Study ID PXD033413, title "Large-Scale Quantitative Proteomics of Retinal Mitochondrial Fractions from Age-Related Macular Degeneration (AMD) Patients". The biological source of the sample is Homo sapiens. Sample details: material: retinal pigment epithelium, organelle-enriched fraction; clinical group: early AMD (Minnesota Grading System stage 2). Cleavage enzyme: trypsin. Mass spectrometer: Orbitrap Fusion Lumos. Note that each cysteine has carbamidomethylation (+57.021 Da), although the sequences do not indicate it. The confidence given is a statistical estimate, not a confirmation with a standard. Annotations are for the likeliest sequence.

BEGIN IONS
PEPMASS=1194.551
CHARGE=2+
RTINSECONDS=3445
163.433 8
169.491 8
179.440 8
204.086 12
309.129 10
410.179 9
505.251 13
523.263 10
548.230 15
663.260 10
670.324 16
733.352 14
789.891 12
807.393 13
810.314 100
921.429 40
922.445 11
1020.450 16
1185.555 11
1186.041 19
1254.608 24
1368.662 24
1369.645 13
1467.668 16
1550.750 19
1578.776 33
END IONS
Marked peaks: {"y7": 810.31, "y9": 1020.45, "y13": 1467.67, "b3": 309.13, "b4": 410.18, "b5": 523.26, "b6": 670.32, "b7": 807.39, "b8": 921.43, "b11": 1254.61, "b12": 1368.66, "b13++": 733.35, "b14": 1578.78, "b14++": 789.89, "b5-H2O": 505.25, "precursor-H2O++": 1185.56, "precursor-NH3++": 1186.04, "internal PTGYE": 548.23, "internal PTGYED": 663.26}
Peptide: GNHTLFHNPHVNPLPTGYEDE, probability 99%
Modifications: none | Explained intensity: 84% | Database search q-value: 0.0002 | Organism: Homo sapiens | Observed mass: 2387.087 Da